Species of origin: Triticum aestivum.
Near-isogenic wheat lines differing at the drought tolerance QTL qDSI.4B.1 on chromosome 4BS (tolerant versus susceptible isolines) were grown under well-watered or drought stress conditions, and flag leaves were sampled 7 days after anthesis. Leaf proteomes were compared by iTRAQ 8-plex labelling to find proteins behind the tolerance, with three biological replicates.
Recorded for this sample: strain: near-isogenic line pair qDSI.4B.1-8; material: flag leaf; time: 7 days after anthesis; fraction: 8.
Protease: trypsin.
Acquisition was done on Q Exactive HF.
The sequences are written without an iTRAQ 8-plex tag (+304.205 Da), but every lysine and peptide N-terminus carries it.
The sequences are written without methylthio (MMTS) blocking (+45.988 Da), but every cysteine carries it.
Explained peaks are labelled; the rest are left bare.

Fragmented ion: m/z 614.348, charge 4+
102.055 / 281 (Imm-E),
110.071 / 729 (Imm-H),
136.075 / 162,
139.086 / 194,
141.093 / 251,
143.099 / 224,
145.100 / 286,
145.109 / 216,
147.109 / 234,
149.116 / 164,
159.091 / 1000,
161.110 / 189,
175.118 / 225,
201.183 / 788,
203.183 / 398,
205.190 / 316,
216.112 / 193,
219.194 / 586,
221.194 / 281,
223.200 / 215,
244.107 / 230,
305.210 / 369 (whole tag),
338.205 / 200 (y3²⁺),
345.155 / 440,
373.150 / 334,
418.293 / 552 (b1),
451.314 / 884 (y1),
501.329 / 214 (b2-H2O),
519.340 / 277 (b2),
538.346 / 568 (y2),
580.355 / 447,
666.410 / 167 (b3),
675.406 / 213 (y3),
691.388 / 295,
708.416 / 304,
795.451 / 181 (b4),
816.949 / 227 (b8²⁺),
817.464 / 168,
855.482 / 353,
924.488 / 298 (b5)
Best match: LTFEEFKEFHSK [secure, 99%]
Modified residues: only the fixed ones; Elemental formula: C94[13C]21H176N25[15N]3O30; Cleavages seen: 9 of 11; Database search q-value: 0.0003; Neutral mass: 2453.363 Da; Residues the ladder does not order: F6-E8